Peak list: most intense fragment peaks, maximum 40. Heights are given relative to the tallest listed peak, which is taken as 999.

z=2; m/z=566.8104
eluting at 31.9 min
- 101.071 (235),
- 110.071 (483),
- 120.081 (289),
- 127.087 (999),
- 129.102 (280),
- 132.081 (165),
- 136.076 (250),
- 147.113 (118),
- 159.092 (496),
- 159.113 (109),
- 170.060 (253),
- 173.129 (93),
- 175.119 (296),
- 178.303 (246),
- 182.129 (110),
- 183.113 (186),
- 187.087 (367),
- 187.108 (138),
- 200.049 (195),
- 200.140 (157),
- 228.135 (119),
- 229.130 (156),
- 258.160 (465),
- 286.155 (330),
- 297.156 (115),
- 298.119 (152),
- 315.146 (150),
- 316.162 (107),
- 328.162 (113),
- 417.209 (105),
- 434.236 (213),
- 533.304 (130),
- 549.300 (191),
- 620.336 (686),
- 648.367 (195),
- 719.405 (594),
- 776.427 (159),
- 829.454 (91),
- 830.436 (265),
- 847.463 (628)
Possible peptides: {"VWQVSVTSRA": "99%"}
Modified residues: none | Theoretical neutral mass: 1131.6037 Da | Mass error: +2.3 ppm | Share of listed intensity explained: 50% | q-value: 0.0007 | Neutral mass: 1131.606 Da
Fragment ions: 620.336: y6 | 847.463: y8 | 719.405: y7 | 159.092: imm(W) | 258.160: a2 | 286.155: b2 | 830.436: y8-NH3 | 101.071: imm(Q) | 434.236: y4 | 200.140: internal-QV-CO | 229.130: y2-NH3 | 315.146: internal-WQ | 187.108: internal-VS | 533.304: y5 | 228.135: internal-QV | 159.113: internal-VS-CO | 316.162: y3-NH3 | 417.209: y4-NH3 | 829.454: y8-H2O

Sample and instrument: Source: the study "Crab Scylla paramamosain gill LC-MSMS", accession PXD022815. The sample comes from Scylla paramamosain. The peptides result from digestion with trypsin. How were the spectra acquired? On Orbitrap Fusion Lumos, using HCD.